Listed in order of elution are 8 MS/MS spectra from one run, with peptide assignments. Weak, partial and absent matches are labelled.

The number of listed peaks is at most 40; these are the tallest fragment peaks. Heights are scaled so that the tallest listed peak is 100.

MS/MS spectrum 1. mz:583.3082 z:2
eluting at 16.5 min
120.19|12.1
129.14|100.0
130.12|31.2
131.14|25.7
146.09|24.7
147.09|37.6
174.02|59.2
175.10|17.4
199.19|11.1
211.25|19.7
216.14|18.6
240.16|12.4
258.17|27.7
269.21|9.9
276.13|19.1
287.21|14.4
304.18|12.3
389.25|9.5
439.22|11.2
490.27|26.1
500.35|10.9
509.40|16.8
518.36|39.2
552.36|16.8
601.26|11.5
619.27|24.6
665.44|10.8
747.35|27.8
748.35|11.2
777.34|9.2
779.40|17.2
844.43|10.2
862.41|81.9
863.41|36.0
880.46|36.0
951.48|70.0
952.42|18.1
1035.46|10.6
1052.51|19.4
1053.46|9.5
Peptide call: LW(+3.99)DKETLEK [probable]
Theoretical neutral mass: 1164.6027 Da; Mass error: -0.7 ppm; Bond coverage: 7 of 8; Species: Escherichia coli
Ion assignments: y1-H2O+ at 129.14, y7+ at 862.41, y1+ at 147.09, y7+ isotope at 863.41, y6+ at 747.35, y2-H2O+ at 258.17, y4+ at 490.27, y5+ at 619.27, y8+ at 1052.51, y2+ or a2+ at 276.13, b2+ at 304.18, y5-H2O+ at 601.26, y6+ isotope at 748.35, y8-NH3+ at 1035.46, y7-H2O+ at 844.43, y3+ at 389.25, y8+ isotope at 1053.46, b6+ at 777.34

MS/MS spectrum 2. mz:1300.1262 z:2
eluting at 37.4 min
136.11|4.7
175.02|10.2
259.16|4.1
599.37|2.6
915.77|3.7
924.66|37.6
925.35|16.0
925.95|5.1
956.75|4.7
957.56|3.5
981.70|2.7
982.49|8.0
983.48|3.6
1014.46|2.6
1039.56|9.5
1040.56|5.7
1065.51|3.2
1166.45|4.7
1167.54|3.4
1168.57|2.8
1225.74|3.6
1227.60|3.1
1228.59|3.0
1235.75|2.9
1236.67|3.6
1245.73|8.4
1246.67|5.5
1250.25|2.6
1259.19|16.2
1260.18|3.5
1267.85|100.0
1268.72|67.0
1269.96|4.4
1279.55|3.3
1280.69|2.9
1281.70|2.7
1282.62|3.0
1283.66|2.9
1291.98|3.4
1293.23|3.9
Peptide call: ASVQGEDGRNQILTM(+15.99)GC(+57.02)YGIGVTR isolated at M+1 [uncertain]
Ion assignments: y8+ at 925.35, y1+ at 175.02, y9+ at 982.49, imm(Y) at 136.11, y2-NH3+ at 259.16, y9+ isotope at 983.48, a12+ at 1227.60, b10+ at 1014.46

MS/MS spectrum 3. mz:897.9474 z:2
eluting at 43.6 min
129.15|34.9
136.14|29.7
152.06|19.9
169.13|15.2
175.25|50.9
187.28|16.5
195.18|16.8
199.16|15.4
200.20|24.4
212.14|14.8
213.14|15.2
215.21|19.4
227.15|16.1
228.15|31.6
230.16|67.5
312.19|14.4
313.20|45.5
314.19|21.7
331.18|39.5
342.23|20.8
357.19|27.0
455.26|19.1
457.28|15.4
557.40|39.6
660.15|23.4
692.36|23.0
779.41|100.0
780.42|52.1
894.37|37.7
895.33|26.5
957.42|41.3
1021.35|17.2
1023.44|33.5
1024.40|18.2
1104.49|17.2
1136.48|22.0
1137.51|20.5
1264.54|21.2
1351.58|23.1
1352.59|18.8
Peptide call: TQTLSQLEN(+0.98)SGAFIER [secure]
Theoretical neutral mass: 1793.8796 Da; Mass error: +0.4 ppm; Bond coverage: 10 of 15; Species: Escherichia coli
Ion assignments: y7+ at 779.41, b2+ at 230.16, y7+ isotope at 780.42, y1+ at 175.25, b3-H2O+ at 313.20, b3+ at 331.18, y8+ at 894.37, y9+ at 1023.44, y8+ isotope at 895.33, y12+ at 1351.58, y6+ at 692.36, y10+ at 1136.48, y11+ at 1264.54, y12+ isotope at 1352.59, y9+ isotope at 1024.40, b2-NH3+ at 213.14, b2-H2O+ at 212.14

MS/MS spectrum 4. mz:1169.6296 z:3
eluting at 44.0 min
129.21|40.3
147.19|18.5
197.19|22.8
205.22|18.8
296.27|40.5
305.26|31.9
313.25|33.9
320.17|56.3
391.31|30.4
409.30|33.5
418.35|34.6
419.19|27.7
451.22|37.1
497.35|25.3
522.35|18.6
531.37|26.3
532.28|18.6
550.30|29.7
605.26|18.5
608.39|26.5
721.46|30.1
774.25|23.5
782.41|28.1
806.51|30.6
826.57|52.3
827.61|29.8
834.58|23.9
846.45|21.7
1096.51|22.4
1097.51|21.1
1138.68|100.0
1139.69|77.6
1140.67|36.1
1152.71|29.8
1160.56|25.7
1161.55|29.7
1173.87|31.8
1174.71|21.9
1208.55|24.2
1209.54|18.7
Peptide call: GM(+15.99)DVADKISQVPTHDVGPYQNVPSKPVVILSAK isolated at M+1 [favoured]; alternatively GM(+15.99)DVADKISQ(+0.98)VPTHDVGPYQNVPSKPVVILSAK [outside chance]
Species: Escherichia coli
Ion assignments (best match): y11+ at 1138.68, y11+ isotope at 1139.69, b3+ at 320.17, y8+ at 826.57, y1-H2O+ at 129.21, y4+ at 418.35, y3+ at 305.26, y22++ at 1173.87, y8+ isotope at 827.61, y5+ at 531.37, b11+ at 1160.56, b8+ at 846.45, b2+ at 205.22, b6+ at 605.26, y1+ at 147.19

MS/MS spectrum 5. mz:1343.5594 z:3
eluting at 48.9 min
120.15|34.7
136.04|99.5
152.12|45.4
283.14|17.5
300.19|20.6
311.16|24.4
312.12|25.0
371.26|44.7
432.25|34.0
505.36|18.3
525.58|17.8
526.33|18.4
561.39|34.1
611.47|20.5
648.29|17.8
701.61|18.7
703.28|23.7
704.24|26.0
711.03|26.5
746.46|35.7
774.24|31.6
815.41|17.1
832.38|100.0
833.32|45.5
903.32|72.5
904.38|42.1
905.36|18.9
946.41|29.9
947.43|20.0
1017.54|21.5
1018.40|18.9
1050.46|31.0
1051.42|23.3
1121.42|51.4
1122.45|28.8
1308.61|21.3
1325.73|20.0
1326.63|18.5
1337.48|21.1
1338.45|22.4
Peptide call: RVDTC(+57.02)AAEFATDTAYM(+15.99)YSTYEEEC(+57.02)EANPSTDREK isolated at M+2 [favoured]; alternatively RVDTC(+57.02)AAEFATDTAYM(+15.99)YSTYEEEC(+57.02)EAN(+0.98)PSTDREK isolated at M+1 [outside chance]
Species: Escherichia coli
Ion assignments (best match): y7+ at 832.38, imm(Y) at 136.04, b8+ at 903.32, b10+ at 1121.42, y7+ isotope at 833.32, b3+ at 371.26, b8+ isotope at 904.38, imm(F) at 120.15, b10++ at 561.39, y3+ at 432.25, b7+ at 774.24, b9+ at 1050.46, y8+ at 946.41, b10+ isotope at 1122.45, b6+ at 703.28, b9+ isotope at 1051.42, y9+ at 1017.54, b12+ at 1337.48, y8+ isotope at 947.43, y5+ at 648.29, b9++ at 525.58, y7-NH3+ at 815.41

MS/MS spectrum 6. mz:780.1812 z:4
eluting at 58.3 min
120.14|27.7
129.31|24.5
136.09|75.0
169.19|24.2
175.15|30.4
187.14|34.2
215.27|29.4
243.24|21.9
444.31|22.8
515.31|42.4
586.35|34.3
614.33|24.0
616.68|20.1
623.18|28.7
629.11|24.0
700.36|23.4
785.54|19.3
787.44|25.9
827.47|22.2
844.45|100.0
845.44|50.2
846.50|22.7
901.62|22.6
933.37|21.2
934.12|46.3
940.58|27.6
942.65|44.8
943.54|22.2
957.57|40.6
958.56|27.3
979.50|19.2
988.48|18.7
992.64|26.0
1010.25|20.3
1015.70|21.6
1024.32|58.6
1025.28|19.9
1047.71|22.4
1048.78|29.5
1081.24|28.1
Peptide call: IPAHM(+15.99)IIIASHRPDITTYLLGSNAAAVVR isolated at M+1 [probable]
Theoretical neutral mass: 3115.6965 Da; Bond coverage: 11 of 28; Species: Escherichia coli
Ion assignments: y9+ at 844.45, imm(Y) at 136.09, b18++ at 1024.32, y9+ isotope at 845.44, b17++ at 942.65, y5+ at 515.31, y10+ at 957.57, y6+ at 586.35, y3++ at 187.14, y1+ at 175.15, y8+ at 787.44, y7+ at 700.36, y4+ at 444.31, y9-NH3+ at 827.47

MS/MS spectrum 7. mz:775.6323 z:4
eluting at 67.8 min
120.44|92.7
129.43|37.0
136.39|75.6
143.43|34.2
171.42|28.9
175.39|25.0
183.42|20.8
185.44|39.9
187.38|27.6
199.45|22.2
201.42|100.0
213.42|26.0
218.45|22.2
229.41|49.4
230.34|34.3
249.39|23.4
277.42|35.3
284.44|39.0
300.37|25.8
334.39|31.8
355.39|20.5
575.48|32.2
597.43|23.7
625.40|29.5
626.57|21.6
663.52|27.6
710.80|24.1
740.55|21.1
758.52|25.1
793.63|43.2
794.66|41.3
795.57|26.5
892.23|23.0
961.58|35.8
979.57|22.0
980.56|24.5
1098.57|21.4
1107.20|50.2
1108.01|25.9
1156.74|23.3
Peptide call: DLFEGLLVSDLDGHPAPGVAESW(+3.99)DNKDAK [outside chance]
Ion assignments: y21++ at 1107.20, b27+++ at 961.58, y5+ at 575.48, y13++ at 710.80, y22++ at 1156.74, y17++ at 892.23

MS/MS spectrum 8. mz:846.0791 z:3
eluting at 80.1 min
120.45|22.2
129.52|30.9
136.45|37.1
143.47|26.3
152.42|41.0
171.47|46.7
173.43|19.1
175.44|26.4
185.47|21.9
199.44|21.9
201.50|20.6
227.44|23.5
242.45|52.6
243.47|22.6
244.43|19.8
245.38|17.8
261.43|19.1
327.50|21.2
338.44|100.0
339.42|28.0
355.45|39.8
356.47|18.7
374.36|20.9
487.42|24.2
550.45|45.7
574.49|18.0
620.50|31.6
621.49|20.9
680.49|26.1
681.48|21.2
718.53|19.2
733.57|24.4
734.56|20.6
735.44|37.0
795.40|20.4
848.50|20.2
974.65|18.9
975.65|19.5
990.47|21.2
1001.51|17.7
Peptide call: DW(+3.99)RNDIEGLATLFSNHIPDYR [outside chance]
Ion assignments: y2+ at 338.44, y4+ at 550.45, imm(Y) at 136.45, y1+ at 175.44, y3++ at 227.44, imm(F) at 120.45, b8+ at 990.47, y8+ at 1001.51

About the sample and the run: Sample from Escherichia coli. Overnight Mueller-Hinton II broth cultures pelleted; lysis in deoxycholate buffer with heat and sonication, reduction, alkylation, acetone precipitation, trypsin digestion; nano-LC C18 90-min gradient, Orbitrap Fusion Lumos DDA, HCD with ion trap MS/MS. Conditions of this sample: material: cell pellet; medium: Mueller-Hinton II broth; time: overnight culture. The peptides come from proteins digested with trypsin. Tandem mass spectra were obtained on Orbitrap Fusion Lumos by means of HCD fragmentation. Fragment masses are of low resolution, good to about 0.5 m/z.